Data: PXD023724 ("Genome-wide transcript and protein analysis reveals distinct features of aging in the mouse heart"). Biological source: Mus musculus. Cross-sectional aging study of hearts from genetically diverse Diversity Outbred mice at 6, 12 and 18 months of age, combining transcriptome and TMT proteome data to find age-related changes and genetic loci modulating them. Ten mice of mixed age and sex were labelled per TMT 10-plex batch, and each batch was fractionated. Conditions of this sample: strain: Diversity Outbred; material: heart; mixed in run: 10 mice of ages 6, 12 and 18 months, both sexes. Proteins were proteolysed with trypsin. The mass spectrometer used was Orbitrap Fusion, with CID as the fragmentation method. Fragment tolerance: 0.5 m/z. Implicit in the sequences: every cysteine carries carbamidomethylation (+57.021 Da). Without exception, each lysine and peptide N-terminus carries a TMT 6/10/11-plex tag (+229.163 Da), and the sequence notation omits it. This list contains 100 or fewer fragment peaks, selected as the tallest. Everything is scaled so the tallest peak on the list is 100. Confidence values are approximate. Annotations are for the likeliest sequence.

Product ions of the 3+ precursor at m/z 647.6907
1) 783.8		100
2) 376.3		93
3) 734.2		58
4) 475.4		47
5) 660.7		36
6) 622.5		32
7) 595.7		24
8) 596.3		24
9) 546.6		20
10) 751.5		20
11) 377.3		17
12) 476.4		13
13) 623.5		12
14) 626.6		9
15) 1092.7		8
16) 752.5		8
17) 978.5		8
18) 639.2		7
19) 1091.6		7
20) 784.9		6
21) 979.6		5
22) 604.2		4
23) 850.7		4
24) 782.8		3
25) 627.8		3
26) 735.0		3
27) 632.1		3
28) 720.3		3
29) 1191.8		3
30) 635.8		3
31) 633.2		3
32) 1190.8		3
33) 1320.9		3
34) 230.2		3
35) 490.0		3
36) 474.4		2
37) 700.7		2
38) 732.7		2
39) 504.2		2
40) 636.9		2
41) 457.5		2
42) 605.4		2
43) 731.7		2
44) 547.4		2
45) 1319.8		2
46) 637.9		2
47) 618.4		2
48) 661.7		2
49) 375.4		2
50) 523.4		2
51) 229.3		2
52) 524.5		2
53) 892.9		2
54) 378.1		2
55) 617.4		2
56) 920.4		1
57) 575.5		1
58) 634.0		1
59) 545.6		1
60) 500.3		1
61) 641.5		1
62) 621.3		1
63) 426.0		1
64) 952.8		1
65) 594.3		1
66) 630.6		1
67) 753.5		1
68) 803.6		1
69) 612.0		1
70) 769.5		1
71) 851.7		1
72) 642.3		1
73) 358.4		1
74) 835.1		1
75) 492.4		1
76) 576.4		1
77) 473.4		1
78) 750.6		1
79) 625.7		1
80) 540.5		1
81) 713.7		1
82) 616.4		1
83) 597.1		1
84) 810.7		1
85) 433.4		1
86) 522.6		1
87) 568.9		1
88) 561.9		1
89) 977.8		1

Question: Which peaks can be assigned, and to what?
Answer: y1 = 376.3, y2 = 475.4, y3 = 622.5, y4 = 751.5, y5 = 850.7, y7 = 1092.7, b4 = 720.3, b6 = 978.5, b6^2 = 490.0, b7 = 1091.6, b7^2 = 546.6, b8 = 1190.8, b8^2 = 595.7, b9^2 = 660.7, b10^2 = 734.2, b11^2 = 783.8, y1 iso1 = 377.3, y2 iso1 = 476.4, y3 iso1 = 623.5, y4 iso1 = 752.5, y5 iso1 = 851.7, b6 iso1 = 979.6

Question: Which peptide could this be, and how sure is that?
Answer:
* PYTEEELVEFVK	0.99

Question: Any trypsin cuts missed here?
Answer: It has none.

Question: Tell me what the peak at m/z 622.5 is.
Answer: The peak at m/z 622.5 is assigned to y3, which represents the last 3 residues (FVK), charge 1+.

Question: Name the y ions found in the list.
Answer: y1, y2, y3, y4, y5 and y7.

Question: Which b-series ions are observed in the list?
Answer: b4, b6, b7, b8, b9, b10 and b11.